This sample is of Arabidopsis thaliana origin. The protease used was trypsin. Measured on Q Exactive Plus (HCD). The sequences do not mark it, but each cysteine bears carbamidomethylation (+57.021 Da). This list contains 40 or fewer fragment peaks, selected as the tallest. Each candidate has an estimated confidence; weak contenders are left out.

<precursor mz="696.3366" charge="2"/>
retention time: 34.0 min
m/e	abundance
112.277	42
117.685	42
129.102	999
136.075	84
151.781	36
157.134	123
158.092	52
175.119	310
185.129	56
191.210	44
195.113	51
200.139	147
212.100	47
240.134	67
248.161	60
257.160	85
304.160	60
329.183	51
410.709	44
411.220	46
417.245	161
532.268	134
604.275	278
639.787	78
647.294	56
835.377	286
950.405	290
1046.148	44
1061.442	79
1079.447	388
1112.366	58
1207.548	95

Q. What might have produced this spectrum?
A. IAKEDSTDDIER
Certainty: high
Alternatives: none

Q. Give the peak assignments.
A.
157.13 a2
158.09 y1-NH3
175.12 y1
185.13 b2
200.14 int(AK)
304.16 y2
329.18 int(AKE)
417.25 y3
532.27 y4
604.28 y10^2+
639.79 y11^2+
647.29 y5
835.38 y7
950.41 y8
1061.44 y9-H2O
1079.45 y9
1207.55 y10

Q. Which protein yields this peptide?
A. Ferredoxin-dependent glutamate synthase 1, chloroplastic/mitochondrial (GLU1, Q9ZNZ7), residues 240 to 251 (other genes whose proteins hold it: 3).